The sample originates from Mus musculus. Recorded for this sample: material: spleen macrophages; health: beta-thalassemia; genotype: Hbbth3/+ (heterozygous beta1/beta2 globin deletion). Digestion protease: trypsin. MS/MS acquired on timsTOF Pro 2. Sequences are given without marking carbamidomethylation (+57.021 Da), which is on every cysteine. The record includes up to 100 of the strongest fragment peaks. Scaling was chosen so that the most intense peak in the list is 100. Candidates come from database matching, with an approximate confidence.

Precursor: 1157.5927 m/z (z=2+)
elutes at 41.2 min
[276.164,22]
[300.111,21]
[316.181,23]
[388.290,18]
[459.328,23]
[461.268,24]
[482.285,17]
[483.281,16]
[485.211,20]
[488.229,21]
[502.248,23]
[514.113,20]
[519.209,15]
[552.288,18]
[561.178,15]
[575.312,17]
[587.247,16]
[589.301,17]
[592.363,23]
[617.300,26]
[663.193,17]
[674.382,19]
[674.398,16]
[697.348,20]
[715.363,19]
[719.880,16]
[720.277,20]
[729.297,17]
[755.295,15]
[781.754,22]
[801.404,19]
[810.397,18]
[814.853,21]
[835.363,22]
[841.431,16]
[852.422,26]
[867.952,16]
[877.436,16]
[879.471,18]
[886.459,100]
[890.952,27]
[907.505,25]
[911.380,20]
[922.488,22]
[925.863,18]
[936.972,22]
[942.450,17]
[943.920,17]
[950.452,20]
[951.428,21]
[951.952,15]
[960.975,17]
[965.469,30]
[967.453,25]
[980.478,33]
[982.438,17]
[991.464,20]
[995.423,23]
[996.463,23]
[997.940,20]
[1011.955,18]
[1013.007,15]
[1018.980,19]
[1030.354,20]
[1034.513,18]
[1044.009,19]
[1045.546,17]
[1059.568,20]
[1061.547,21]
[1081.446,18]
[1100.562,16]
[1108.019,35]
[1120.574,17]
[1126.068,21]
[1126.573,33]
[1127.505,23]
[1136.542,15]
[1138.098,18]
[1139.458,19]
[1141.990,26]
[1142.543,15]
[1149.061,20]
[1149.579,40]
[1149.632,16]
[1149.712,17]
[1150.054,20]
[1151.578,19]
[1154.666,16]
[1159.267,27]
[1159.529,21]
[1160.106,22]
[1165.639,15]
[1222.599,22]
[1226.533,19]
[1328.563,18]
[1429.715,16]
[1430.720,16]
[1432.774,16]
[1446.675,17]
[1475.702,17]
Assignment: (-18.01)-EYDLIVHQLATYPDVNNSIK
Probability correct: 35%
Neutral mass: 2313.171 Da
Ions assigned: 461.268 y4+ | 575.312 y5+ | 674.382 y6+ | 697.348 b6-H2O+ | 715.363 b6+ | 841.431 y15-NH3++ | 852.422 b7+ | 886.459 y8+ | 980.478 b8+ | 1018.980 b18-H2O++ | 1149.061 prec-NH3++